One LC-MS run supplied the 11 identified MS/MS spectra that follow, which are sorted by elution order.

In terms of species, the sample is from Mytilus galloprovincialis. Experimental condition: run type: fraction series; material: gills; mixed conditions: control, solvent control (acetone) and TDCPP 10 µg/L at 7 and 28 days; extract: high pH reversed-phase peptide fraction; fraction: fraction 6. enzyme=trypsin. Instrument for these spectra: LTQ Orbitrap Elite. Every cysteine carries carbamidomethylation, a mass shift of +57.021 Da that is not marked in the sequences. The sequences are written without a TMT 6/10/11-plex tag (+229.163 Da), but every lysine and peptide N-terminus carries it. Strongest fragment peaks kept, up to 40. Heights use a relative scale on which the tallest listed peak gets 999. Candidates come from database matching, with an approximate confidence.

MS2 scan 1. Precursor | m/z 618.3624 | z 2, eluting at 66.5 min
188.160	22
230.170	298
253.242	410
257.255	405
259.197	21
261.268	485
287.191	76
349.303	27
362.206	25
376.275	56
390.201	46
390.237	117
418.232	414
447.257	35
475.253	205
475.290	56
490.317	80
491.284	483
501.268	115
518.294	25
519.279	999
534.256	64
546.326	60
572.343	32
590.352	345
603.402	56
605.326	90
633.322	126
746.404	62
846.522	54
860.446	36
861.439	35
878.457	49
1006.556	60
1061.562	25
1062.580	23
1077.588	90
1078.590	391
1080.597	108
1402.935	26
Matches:
* CSGVINK [90%]
Calculated mass: 1234.7109 Da | Precursor mass error: -0.6 ppm
Fragment assignments:
376.275 → y1
490.317 → y2
603.402 → y3
846.522 → y6
390.201 → b1
534.256 → b3
633.322 → b4
746.404 → b5
860.446 → b6
362.206 → a1
605.326 → a4
230.170 → tag ion

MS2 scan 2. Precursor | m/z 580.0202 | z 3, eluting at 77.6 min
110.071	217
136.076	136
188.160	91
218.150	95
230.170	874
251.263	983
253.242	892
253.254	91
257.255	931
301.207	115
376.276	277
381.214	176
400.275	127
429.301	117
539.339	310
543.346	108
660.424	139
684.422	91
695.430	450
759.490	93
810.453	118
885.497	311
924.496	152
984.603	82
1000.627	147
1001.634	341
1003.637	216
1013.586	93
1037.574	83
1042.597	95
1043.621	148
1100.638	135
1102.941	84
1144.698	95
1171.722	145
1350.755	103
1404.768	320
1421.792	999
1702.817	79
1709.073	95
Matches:
* KNLNDGVYK [99%]
Calculated mass: 1737.0394 Da | Precursor mass error: -0.3 ppm
Fragment assignments:
376.276 → y1
539.339 → y2
695.430 → y4
810.453 → y5
924.496 → y6
1037.574 → y7
1043.621 → b5
1100.638 → b6
136.076 → immonium Y
230.170 → tag ion

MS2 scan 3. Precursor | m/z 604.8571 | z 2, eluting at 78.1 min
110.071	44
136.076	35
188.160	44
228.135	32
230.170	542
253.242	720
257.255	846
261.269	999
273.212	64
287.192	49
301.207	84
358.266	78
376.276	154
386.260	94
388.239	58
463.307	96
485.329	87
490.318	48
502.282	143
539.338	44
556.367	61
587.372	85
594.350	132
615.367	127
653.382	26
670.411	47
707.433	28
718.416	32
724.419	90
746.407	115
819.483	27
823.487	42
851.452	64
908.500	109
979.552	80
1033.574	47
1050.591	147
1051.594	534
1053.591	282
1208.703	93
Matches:
* ASNIMSK [99%]
Calculated mass: 1207.7000 Da | Precursor mass error: -0.3 ppm
Fragment assignments:
376.276 → y1
463.307 → y2
594.350 → y3
707.433 → y4
908.500 → y6
301.207 → b1
388.239 → b2
502.282 → b3
615.367 → b4
746.407 → b5
358.266 → y1-H2O
273.212 → a1
587.372 → a4
718.416 → a5
1208.703 → precursor
230.170 → tag ion

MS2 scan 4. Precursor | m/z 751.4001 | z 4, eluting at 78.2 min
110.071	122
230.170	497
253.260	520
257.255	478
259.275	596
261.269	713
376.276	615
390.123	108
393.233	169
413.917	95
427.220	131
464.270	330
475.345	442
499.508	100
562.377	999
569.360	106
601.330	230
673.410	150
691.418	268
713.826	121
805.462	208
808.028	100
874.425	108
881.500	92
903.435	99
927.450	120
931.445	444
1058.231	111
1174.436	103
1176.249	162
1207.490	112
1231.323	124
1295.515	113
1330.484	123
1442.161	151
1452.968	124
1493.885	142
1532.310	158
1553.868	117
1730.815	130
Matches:
* YAHSEGGPNKPTIDASNNESVK [90%]
Calculated mass: 3001.5714 Da | Precursor mass error: -0.0 ppm
Fragment assignments:
376.276 → y1
475.345 → y2
562.377 → y3
691.418 → y4
805.462 → y5
393.233 → b1
464.270 → b2
601.330 → b3
874.425 → b6
931.445 → b7
673.410 → y4-H2O
427.220 → internal PTID
569.360 → internal PNK
110.071 → immonium H
230.170 → tag ion

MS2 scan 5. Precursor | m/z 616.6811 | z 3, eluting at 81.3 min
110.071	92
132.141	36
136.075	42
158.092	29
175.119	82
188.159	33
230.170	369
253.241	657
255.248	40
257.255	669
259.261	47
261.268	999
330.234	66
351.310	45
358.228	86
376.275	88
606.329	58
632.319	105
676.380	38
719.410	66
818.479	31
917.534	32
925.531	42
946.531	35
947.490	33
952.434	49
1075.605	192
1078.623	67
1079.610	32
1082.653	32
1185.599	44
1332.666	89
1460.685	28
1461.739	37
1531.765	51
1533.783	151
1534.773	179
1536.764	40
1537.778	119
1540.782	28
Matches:
* QFCTGEYKK [90%]
Calculated mass: 1847.0220 Da | Precursor mass error: -0.3 ppm
Fragment assignments:
376.275 → y1
1082.653 → y5
358.228 → b1
952.434 → b6
330.234 → a1
136.075 → immonium Y
230.170 → tag ion

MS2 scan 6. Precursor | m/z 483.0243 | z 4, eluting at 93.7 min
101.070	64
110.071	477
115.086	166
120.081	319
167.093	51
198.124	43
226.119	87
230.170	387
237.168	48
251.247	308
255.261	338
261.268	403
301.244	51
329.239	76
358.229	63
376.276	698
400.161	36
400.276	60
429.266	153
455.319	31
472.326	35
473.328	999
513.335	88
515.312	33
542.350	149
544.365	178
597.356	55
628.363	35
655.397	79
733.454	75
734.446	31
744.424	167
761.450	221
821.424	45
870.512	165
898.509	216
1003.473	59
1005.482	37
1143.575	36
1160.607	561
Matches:
* REVFHFDPQAPK [99%]
Calculated mass: 1928.0674 Da | Precursor mass error: +0.4 ppm
Fragment assignments:
376.276 → y1
473.328 → y2
237.168 → y2^2
544.365 → y3
515.312 → b2
761.450 → b4
898.509 → b5
1160.607 → b7
455.319 → y2-H2O
655.397 → y4-NH3
597.356 → b3-NH3
744.424 → b4-NH3
1143.575 → b7-NH3
733.454 → a4
870.512 → a5
198.124 → internal PQ-CO
226.119 → internal PQ
400.161 → internal HFD
101.070 → immonium Q
110.071 → immonium H
120.081 → immonium F
230.170 → tag ion

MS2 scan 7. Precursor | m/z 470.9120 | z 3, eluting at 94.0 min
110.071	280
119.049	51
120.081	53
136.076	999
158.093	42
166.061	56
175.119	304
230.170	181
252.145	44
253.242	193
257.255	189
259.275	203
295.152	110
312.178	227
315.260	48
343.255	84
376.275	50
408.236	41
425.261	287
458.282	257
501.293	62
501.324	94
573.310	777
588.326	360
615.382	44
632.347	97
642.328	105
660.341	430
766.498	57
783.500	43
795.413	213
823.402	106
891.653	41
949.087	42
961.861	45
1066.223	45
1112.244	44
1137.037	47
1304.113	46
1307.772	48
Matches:
* LDDSYYLHR [99%]
Calculated mass: 1409.7142 Da | Precursor mass error: -0.0 ppm
Fragment assignments:
175.119 → y1
312.178 → y2
425.261 → y3
588.326 → y4
343.255 → b1
458.282 → b2
573.310 → b3
660.341 → b4
823.402 → b5
158.093 → y1-NH3
295.152 → y2-NH3
408.236 → y3-NH3
642.328 → b4-H2O
315.260 → a1
632.347 → a4
795.413 → a5
110.071 → immonium H
136.076 → immonium Y
230.170 → tag ion

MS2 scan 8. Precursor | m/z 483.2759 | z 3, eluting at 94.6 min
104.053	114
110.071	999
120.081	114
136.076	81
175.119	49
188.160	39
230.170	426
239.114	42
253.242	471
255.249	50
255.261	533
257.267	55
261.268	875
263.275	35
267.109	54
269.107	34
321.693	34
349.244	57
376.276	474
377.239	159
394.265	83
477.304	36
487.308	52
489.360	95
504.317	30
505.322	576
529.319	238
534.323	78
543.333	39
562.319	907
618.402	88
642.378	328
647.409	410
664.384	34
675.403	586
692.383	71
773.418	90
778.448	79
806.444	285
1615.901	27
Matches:
* FQGLMHEK [99%]
Calculated mass: 1446.8059 Da | Precursor mass error: -0.0 ppm
Fragment assignments:
376.276 → y1
505.322 → y2
642.378 → y3
321.693 → y3^2
773.418 → y4
377.239 → b1
562.319 → b3
675.403 → b4
806.444 → b5
487.308 → y2-H2O
349.244 → a1
477.304 → a2
534.323 → a3
647.409 → a4
778.448 → a5
239.114 → internal HE-CO
267.109 → internal HE
269.107 → internal MH
104.053 → immonium M
110.071 → immonium H
120.081 → immonium F
230.170 → tag ion

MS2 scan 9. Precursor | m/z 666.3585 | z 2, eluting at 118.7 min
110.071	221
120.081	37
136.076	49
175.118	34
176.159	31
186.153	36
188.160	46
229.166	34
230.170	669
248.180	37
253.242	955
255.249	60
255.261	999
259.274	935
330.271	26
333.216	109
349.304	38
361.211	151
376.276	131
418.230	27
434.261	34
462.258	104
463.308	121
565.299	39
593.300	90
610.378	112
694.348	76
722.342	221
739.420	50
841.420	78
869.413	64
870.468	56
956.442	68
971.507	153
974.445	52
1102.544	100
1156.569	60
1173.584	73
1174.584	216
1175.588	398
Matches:
* MTMEFSK [99%]
Calculated mass: 1330.7031 Da | Precursor mass error: -0.5 ppm
Fragment assignments:
376.276 → y1
463.308 → y2
610.378 → y3
739.420 → y4
870.468 → y5
971.507 → y6
361.211 → b1
462.258 → b2
593.300 → b3
722.342 → b4
869.413 → b5
956.442 → b6
333.216 → a1
434.261 → a2
565.299 → a3
694.348 → a4
841.420 → a5
120.081 → immonium F
230.170 → tag ion

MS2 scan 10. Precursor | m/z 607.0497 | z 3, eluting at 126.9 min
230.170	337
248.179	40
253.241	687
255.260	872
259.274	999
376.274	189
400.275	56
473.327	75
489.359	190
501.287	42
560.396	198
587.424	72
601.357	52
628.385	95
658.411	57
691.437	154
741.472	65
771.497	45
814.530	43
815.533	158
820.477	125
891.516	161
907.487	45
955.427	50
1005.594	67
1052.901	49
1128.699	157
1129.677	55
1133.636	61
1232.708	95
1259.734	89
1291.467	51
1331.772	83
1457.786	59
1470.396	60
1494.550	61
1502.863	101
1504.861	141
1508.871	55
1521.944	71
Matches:
* KVEIAEMALK [99%]
Calculated mass: 1818.1257 Da | Precursor mass error: +0.8 ppm
Fragment assignments:
376.274 → y1
489.359 → y2
560.396 → y3
691.437 → y4
820.477 → y5
891.516 → y6
1133.636 → y8
1232.708 → y9
587.424 → b1
815.533 → b3
1128.699 → b6
1259.734 → b7
230.170 → tag ion

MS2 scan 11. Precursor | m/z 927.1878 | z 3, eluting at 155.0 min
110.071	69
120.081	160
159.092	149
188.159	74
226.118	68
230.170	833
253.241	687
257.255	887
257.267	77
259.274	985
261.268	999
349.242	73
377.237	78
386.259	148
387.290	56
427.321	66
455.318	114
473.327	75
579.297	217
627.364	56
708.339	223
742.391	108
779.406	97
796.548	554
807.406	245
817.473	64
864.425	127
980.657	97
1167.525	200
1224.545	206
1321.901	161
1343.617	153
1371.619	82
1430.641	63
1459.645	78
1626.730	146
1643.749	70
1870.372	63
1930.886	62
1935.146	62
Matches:
* FSDEVGSTDGFSPAKPKPLL [99%]
Calculated mass: 2778.5412 Da | Precursor mass error: +0.1 ppm
Fragment assignments:
796.548 → y5
1321.901 → y8
377.237 → b1
579.297 → b3
708.339 → b4
807.406 → b5
864.425 → b6
1167.525 → b9
1224.545 → b10
1371.619 → b11
1626.730 → b14
349.242 → a1
779.406 → a5
1343.617 → a11
980.657 → internal PAKPK
120.081 → immonium F
230.170 → tag ion